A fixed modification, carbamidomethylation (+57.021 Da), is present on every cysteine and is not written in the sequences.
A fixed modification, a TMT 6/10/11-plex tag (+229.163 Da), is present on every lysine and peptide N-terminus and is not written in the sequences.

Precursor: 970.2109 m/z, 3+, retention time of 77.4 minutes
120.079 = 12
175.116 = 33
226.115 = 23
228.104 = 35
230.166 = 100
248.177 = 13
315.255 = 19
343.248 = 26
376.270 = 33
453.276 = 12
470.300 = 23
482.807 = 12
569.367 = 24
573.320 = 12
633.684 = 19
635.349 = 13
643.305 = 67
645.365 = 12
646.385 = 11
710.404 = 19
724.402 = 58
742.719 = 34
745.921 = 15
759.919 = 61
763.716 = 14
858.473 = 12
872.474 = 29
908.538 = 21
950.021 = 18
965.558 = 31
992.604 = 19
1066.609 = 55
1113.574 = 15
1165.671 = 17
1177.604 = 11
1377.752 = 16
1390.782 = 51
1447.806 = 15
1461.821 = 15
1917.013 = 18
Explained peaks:
175.12	y1
470.30	y4
569.37	y5
908.54	y8
965.56	y9
1066.61	y10
1165.67	y11
1390.78	y13
1461.82	y14
1917.01	y18
343.25	b1
635.35	b3
992.60	b4
1447.81	b8
724.40	b8²⁺
759.92	b9²⁺
872.47	b11²⁺
453.28	y4-NH3
315.26	a1
226.12	PQ internal
230.17	intact tag
Peptide matches:
- IYEKPQTEAPQVTGPIEVPVVR (near certain)
Molecular formula: C127[13C]8H220N30[15N]2O38
Calculated monoisotopic mass: 2907.6475 Da
Precursor mass error: -12.6 ppm
Intensity explained: 64%
Bond coverage: 12 of 21
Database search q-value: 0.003
From protein: Cysteine-rich protein 2 (Crip2, Q9DCT8)
Location: 76-97
Organism: Mus musculus
Neutral mass: 2907.611 Da
Peptide ends: one end was not made by the enzyme
Order not fixed by the main ion series: Y2-E3, P5-E8, P10-Q11, P15-E17, P19-V21

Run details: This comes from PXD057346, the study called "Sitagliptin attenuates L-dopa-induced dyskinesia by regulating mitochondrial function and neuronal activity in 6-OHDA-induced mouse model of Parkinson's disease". Sample organism: Mus musculus. The proteins were cleaved with trypsin. These are HCD spectra acquired on Orbitrap Exploris 240.